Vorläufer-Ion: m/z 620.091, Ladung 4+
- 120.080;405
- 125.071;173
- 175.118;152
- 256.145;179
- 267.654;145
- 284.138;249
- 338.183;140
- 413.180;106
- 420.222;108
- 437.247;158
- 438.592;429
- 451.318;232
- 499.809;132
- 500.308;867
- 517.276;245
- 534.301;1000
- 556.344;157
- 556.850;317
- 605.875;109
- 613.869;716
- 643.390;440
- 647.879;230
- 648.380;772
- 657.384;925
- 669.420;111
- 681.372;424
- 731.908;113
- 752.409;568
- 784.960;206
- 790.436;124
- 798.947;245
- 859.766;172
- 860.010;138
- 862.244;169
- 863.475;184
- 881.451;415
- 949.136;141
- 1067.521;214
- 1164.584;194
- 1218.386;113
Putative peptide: (+304.21)-K(+304.21)FDLNSPWEAFPVYR
Chance of being right: 0.99
Modified residues: a TMTpro tag on the N-terminus and a TMTpro tag on K1; Elemental formula: C106[13C]14H175N23[15N]4O29; Theoretical neutral mass: 2476.3400 Da; Intensity explained: 74%; Backbone bonds with an ion: 12 of 14; Source protein: NADH dehydrogenase [ubiquinone] iron-sulfur protein 3, mitochondrial (NDUFS3, O75489); Protein's organism: Homo sapiens; Neutral mass: 2476.335 Da
Assigned peaks: 175.118 y1; 338.183 y2; 437.247 y3; 534.301 y4; 267.654 y4²⁺; 681.372 y5; 752.409 y6; 881.451 y7; 1067.521 y8; 1164.584 y9; 500.308 b3²⁺; 556.850 b4²⁺; 613.869 b5²⁺; 657.384 b6²⁺; 798.947 b8²⁺; 863.475 b9²⁺; 420.222 y3-NH3; 517.276 y4-NH3; 648.380 b6-H2O²⁺; 790.436 b8-NH3²⁺; 256.145 int PW-CO; 284.138 int PW; 413.180 int PWE; 120.080 immonium F

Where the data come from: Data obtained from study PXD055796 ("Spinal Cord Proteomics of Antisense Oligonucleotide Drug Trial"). The sample was sourced from Homo sapiens. Recorded for this sample: run type: fraction series; material: spinal cord tissue; extract: high-pH reversed-phase peptide fraction; fraction: 28. Peptides were produced with trypsin as the protease. How were the spectra acquired? On Orbitrap Astral, using HCD.